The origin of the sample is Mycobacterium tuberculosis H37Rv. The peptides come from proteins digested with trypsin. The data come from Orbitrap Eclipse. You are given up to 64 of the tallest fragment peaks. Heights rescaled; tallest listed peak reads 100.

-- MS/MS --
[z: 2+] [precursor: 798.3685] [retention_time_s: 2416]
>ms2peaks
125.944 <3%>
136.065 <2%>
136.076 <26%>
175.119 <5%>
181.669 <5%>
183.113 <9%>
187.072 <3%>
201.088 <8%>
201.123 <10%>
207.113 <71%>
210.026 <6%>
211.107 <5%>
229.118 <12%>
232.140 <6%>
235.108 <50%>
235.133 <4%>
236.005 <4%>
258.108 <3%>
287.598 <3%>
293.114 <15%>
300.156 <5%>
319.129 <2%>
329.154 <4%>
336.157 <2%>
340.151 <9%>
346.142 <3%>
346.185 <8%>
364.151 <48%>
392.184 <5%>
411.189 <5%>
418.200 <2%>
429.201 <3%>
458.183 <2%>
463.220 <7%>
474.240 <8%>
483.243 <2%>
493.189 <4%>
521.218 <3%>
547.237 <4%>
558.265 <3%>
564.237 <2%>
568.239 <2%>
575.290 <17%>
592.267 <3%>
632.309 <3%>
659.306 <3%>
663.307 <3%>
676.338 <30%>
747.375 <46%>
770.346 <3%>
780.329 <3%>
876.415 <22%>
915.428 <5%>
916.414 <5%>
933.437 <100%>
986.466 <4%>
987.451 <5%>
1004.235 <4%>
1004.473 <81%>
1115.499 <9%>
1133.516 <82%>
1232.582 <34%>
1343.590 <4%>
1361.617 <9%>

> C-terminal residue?
Arginine, i.e. R.

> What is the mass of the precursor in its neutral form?
Applying (m/z − 1.00728) × 2 yields 1594.722 Da.

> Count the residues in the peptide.
15 residues.

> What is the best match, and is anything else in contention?
AYEVEAGEATTQNGR
Reliability: 99%
Could also be: none found

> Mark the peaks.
{"y1": 175.119, "y2": 232.140, "y3": 346.185, "y4": 474.240, "y5": 575.290, "y6": 676.338, "y7": 747.375, "y8": 876.415, "y9": 933.437, "y10": 1004.473, "y11": 1133.516, "y12": 1232.582, "y13": 1361.617, "b2": 235.108, "b3": 364.151, "b4": 463.220, "b5": 592.267, "y3-NH3": 329.154, "y5-NH3": 558.265, "y6-NH3": 659.306, "y9-H2O": 915.428, "y9-NH3": 916.414, "y10-H2O": 986.466, "y10-NH3": 987.451, "y11-H2O": 1115.499, "b3-H2O": 346.142, "a2": 207.113, "a3": 336.157, "GE internal": 187.072, "EA internal": 201.088, "EV-CO internal": 201.123, "EV-H2O internal": 211.107, "EV internal": 229.118, "EAG internal": 258.108, "YE internal": 293.114, "VEA internal": 300.156, "YEV internal": 392.184, "EVEA internal": 429.201, "imm(Y)": 136.076}

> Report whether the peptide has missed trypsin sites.
It has none.

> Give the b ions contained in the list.
b2, b3, b4 and b5.

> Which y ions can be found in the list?
y1, y2, y3, y4, y5, y6, y7, y8, y9, y10, y11, y12 and y13.

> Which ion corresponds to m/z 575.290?
At m/z 575.290 the ion is y5, which denotes the last 5 residues (TQNGR), charge 1+.